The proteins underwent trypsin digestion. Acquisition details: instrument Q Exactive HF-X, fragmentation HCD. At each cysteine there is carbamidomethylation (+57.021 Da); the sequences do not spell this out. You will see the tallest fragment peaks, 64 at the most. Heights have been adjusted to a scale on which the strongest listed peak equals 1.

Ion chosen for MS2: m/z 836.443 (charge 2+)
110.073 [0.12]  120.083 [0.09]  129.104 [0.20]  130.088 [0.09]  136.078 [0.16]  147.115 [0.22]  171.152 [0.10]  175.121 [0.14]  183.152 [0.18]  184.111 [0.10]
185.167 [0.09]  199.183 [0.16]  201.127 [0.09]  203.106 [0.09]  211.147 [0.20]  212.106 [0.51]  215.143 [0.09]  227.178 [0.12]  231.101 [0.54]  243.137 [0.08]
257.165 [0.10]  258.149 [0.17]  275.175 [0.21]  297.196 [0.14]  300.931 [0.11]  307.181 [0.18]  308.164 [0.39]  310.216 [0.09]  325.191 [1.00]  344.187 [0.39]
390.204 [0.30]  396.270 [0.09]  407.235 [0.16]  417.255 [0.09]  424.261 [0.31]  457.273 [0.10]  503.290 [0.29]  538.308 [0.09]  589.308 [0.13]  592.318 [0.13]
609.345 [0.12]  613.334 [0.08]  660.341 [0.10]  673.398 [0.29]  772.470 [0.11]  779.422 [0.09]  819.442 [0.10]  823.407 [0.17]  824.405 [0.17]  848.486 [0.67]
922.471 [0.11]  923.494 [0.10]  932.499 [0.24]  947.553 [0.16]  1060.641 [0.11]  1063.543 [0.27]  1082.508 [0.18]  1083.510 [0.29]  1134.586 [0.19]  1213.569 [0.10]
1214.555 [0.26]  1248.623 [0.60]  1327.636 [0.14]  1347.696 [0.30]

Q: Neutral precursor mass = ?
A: Multiplying (m/z − 1.00728) by 2 gives a neutral mass of 1670.871 Da.

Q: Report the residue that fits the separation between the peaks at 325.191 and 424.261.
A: gap=99.070; residue=valine (V); residue mass=99.068

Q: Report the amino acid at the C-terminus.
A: Lysine, i.e. K.

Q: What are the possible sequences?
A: NPLVNAMCVGIIDQK
Certainty: 99%
Competing matches: n/a

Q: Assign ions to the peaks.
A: 129.104 is y1-H2O; 130.088 is y1-NH3; 147.115 is y1; 183.152 is int PL-CO; 184.111 is a2; 199.183 is int II-CO; 211.147 is int PL; 212.106 is b2; 227.178 is int II; 257.165 is y2-H2O; 258.149 is y2-NH3; 275.175 is y2; 297.196 is a3; 307.181 is b3-H2O; 308.164 is b3-NH3; 310.216 is int PLV; 325.191 is b3; 390.204 is y3; 407.235 is b4-NH3; 424.261 is b4; 503.290 is y4; 538.308 is b5; 592.318 is b6-NH3; 609.345 is b6; 673.398 is y6; 772.470 is y7; 779.422 is y14++; 932.499 is y8; 1063.543 is y9; 1134.586 is y10; 1248.623 is y11; 1347.696 is y12

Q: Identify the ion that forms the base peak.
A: m/z 325.191 is b3: the first 3 residues (NPL), charge 1+.

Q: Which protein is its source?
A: Phosphoribosylformylglycinamidine synthase subunit PurL (purL, A0A1D2LE28, Brochothrix thermosphacta), residues 183 to 197.